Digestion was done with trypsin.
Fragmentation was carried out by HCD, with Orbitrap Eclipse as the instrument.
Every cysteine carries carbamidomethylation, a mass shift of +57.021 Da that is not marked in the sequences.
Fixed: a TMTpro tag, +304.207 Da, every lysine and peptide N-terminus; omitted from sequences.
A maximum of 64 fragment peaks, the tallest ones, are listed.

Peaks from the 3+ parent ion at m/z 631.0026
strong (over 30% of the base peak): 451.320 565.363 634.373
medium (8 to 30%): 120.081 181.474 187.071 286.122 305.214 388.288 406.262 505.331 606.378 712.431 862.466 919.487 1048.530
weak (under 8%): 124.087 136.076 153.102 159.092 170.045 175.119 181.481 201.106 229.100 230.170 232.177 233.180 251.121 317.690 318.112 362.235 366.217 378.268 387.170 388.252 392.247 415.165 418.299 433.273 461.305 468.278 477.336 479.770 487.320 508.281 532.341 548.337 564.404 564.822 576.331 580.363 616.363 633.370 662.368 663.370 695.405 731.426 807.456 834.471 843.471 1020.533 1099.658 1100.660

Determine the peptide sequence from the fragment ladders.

The precursor ion at m/z 631.0026 carries charge 3+, so its neutral mass is 1889.986 Da.

From a start of water plus a proton (19.018), the y ions read from the C-terminal end:
y1 451.320: +432.302 = K(+304.21)
y2 565.363: +114.043 = N
y3 712.431: +147.068 = F
y4 843.471: +131.040 = M
From the last y ion to the whole peptide (MH+): 1047.52 = a gap, left open

b series | from N-terminus | start H+ (1.007):
b1 406.262: +405.255 = T with the terminal +304.21
b2 505.331: +99.069 = V
b3 634.373: +129.042 = E
b4 731.426: +97.053 = P
b5 862.466: +131.040 = M
b6 919.487: +57.021 = G
b7 1048.530: +129.043 = E

Peptide: TVEPMGEMFNK | calculated mass: 1889.988 Da.

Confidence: 0.99
Fragment annotation: 451.320: y1+; 565.363: y2+; 712.431: y3+; 843.471: y4+; 406.262: b1+; 505.331: b2+; 634.373: b3+; 731.426: b4+; 862.466: b5+; 919.487: b6+; 1048.530: b7+; 548.337: y2-NH3+; 695.405: y3-NH3+; 487.320: b2-H2O+; 616.363: b3-H2O+; 378.268: a1+; 477.336: a2+; 606.378: a3+; 834.471: a5+; 1020.533: a7+; 187.071: int GE; 201.106: int PM-CO; 229.100: int PM; 286.122: int PMG; 318.112: int MGE; 415.165: int EPMG; 120.081: imm. F; 305.214: cleaved tag